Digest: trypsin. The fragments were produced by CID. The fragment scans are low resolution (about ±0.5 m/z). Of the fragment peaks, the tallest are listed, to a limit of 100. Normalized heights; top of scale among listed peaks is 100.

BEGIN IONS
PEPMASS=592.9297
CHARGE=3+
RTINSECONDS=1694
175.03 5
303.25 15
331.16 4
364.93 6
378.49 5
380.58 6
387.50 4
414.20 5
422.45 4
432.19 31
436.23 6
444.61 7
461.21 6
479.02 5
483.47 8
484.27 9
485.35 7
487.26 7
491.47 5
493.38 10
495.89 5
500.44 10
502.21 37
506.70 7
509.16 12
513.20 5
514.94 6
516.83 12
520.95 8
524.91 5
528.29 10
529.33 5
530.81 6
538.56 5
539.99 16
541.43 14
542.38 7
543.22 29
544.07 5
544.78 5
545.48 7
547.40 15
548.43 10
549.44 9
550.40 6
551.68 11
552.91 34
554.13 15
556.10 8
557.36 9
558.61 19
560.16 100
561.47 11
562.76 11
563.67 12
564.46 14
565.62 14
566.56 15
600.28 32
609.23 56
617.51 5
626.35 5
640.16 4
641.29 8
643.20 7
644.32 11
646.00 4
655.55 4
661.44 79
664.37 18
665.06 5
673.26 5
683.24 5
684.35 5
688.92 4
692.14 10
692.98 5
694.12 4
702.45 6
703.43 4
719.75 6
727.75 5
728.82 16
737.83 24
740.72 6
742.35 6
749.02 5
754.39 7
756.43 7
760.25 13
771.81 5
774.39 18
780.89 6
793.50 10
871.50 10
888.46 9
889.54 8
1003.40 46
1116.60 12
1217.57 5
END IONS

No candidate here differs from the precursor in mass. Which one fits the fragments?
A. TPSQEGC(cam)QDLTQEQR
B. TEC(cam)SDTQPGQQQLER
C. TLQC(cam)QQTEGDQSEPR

It's A: TPSQEGC(cam)QDLTQEQR.

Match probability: 0.99
Assigned peaks: 175.03: y1 | 303.25: y2 | 331.16: y5++ | 432.19: y3 | 493.38: b9-H2O++ | 500.44: y8-H2O++ | 502.21: b9++ | 509.16: y8++ | 543.22: b5 | 544.07: b5 isotope | 558.61: b10++ | 560.16: y4 | 600.28: b6 | 609.23: b11++ | 644.32: y5-NH3 | 661.44: y5 | 664.37: b12-H2O++ | 728.82: b13-H2O++ | 756.43: y6-H2O | 760.25: b7 | 774.39: y6 | 888.46: b8 | 1003.40: b9 | 1116.60: b10 | 1217.57: b11